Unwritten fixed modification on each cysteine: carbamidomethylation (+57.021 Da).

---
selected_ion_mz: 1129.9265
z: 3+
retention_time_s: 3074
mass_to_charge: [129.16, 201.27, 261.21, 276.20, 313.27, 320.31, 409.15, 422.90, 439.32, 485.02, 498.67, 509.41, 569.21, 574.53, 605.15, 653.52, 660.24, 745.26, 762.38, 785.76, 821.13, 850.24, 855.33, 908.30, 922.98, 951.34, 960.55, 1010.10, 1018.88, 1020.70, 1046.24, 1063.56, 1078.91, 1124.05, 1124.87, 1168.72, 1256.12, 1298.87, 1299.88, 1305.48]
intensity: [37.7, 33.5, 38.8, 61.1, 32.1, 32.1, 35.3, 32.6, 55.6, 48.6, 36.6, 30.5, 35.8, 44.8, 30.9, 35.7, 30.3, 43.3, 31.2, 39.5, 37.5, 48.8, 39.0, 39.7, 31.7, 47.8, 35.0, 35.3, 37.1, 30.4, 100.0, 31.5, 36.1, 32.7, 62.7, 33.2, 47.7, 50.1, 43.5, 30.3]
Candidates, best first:
- FKYPNEVGPGAYDIHSSNIPSVQSIISLLNK	0.90
PTMs: none; Mass error: +2.0 ppm; Matched intensity: 29%; Bonds covered: 7 of 30; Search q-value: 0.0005; Source protein: 5-methyltetrahydropteroyltriglutamate--homocysteine methyltransferase (metE, P57142); Observed mass: 3386.758 Da
Interpreted peaks: 129.16 = y1-H2O, 261.21 = y2, 276.20 = b2, 439.32 = b3, 574.53 = y5, 762.38 = b6-NH3, 1124.05 = prec-H2O³⁺, 1256.12 = y24²⁺, 1298.87 = y12, 1299.88 = y12 isotope, 1305.48 = y25²⁺

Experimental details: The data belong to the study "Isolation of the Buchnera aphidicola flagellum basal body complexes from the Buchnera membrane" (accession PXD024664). Biological source: Buchnera aphidicola str. APS (Acyrthosiphon pisum). Experimental condition: strain: APS (symbiont of Acyrthosiphon pisum); material: Buchnera cells isolated from pea aphids; host: Acyrthosiphon pisum line LSR1, 4th instar. Proteins were cut into peptides with trypsin. Instrument for these spectra: Orbitrap Fusion. Low-resolution MS/MS; allow 0.5 m/z on fragment masses.